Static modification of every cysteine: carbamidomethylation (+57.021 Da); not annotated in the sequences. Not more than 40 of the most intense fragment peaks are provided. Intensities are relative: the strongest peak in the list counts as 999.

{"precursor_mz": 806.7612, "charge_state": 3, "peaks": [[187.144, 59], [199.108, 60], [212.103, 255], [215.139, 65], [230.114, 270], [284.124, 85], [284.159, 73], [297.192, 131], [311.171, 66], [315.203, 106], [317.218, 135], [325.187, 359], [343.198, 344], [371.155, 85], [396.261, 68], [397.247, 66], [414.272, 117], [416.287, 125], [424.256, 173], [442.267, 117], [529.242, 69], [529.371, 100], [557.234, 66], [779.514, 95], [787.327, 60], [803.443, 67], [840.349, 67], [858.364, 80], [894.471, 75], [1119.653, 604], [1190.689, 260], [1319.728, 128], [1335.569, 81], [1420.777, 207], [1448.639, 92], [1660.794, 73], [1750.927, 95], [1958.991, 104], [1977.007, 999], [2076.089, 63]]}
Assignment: GATLVPEGSWTEAPQDHIIVGLK
ID confidence: 0.99
Runners-up: nothing close
Modifications: none; Molecular formula: C109H172N28O34; Precursor error: +1.1 ppm; Explained intensity: 82%; Bond coverage: 12 of 22; Observed mass: 2417.262 Da
Identified fragments:
m/z 317.218: y(3)
m/z 416.287: y(4)
m/z 529.371: y(5)
m/z 779.514: y(7)
m/z 1119.653: y(10)
m/z 1190.689: y(11)
m/z 1319.728: y(12)
m/z 1420.777: y(13)
m/z 1750.927: y(16)
m/z 1977.007: y(18)
m/z 2076.089: y(19)
m/z 230.114: b(3)
m/z 343.198: b(4)
m/z 442.267: b(5)
m/z 1958.991: y(18)-H2O
m/z 212.103: b(3)-H2O
m/z 325.187: b(4)-H2O
m/z 424.256: b(5)-H2O
m/z 315.203: a(4)
m/z 414.272: a(5)
m/z 187.144: internal TL-CO
m/z 215.139: internal TL
m/z 284.124: internal PEG
m/z 371.155: internal PEGS
m/z 557.234: internal PEGSW

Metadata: The sample originates from Verticillium dahliae JR2. The sample: strain: JR2; material: mycelium; medium: simulated xylem medium; time: 2 days; extract: GFP pull-down eluate. Protease used: trypsin. Acquired on Q Exactive HF. Note that fragments of known charge are reported as if singly charged.